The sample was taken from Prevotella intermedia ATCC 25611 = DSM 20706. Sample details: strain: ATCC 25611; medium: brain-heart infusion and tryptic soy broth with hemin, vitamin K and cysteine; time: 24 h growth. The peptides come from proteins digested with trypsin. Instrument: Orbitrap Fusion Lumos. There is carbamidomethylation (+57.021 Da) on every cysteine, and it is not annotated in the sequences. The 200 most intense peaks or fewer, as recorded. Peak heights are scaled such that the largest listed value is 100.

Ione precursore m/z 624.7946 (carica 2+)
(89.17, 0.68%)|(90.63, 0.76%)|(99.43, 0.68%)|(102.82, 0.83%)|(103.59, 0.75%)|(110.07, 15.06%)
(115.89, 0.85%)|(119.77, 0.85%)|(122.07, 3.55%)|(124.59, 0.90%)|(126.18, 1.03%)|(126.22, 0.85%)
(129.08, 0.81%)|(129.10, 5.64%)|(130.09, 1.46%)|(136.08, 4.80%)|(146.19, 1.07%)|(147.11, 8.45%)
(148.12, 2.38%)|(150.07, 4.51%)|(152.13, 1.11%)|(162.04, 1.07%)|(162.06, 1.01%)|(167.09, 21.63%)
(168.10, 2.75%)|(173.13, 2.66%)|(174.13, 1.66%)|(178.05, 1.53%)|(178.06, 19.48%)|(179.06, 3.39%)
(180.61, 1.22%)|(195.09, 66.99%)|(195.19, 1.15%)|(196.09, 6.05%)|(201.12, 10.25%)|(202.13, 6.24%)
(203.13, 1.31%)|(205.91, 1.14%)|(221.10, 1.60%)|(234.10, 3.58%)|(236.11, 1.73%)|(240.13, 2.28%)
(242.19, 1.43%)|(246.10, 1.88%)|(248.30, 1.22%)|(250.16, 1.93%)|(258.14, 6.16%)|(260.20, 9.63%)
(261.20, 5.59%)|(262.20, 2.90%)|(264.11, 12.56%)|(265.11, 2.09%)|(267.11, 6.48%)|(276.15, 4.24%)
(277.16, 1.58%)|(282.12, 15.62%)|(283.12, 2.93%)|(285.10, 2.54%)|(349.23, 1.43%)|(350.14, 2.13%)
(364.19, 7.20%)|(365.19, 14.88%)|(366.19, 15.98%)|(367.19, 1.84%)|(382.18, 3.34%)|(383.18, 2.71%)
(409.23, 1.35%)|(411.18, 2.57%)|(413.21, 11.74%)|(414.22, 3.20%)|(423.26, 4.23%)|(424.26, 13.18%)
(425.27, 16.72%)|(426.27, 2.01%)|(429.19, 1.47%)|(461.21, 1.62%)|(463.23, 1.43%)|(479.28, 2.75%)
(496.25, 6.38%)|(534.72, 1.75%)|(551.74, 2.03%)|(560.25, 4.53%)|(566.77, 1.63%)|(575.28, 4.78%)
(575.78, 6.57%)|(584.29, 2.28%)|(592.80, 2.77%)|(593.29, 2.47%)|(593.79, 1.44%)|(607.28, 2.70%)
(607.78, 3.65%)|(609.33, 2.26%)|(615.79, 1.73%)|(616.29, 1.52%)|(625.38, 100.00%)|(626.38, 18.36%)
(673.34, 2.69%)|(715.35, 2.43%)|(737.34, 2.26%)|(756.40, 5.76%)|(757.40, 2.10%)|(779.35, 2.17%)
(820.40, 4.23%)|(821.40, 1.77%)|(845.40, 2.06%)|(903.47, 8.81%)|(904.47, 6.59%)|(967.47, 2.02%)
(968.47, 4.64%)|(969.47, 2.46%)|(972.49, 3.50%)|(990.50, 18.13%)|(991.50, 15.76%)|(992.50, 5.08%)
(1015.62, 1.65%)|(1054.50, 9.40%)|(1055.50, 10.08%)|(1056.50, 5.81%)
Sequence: GHSFFIM(ox)HEK
How sure: near certain, 99%
Chemical formula: C57H81N15O15S; Precursor error: -0.9 ppm; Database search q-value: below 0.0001; Observed mass: 1247.575 Da
Assigned peaks:
| m/z | ion |
|---|---|
| 147.11 | y1 |
| 276.15 | y2 |
| 413.21 | y3 |
| 560.25 | y4 |
| 673.34 | y5 |
| 820.40 | y6 |
| 967.47 | y7 |
| 1054.50 | y8 |
| 195.09 | b2 |
| 282.12 | b3 |
| 429.19 | b4 |
| 551.74 | b9(2+) |
| 129.10 | y1-H2O |
| 130.09 | y1-NH3 |
| 258.14 | y2-H2O |
| 496.25 | y4-CH4SO |
| 609.33 | y5-CH4SO |
| 756.40 | y6-CH4SO |
| 903.47 | y7-CH4SO |
| 990.50 | y8-CH4SO |
| 264.11 | b3-H2O |
| 411.18 | b4-H2O |
| 167.09 | a2 |
| 592.80 | prec-CH4SO(2+) |
| 615.79 | prec-H2O(2+) |
| 267.11 | int HE |
| 285.10 | int M(ox)H |
| 382.18 | int SFF |
| 110.07 | imm(H) |
| 148.12 | y1 iso1 |
| 168.10 | a2 iso1 |
| 196.09 | b2 iso1 |
| 265.11 | b3-H2O iso1 |
| 277.16 | y2 iso1 |
| 283.12 | b3 iso1 |
| 414.22 | y3 iso1 |
| 593.29 | prec-CH4SO(2+) iso1 |
| 593.79 | prec-CH4SO(2+) iso2 |
| 616.29 | prec-H2O(2+) iso1 |
| 757.40 | y6-CH4SO iso1 |
| 821.40 | y6 iso1 |
| 904.47 | y7-CH4SO iso1 |
| 991.50 | y8-CH4SO iso1 |
| 992.50 | y8-CH4SO iso2 |
| 1055.50 | y8 iso1 |
| 1056.50 | y8 iso2 |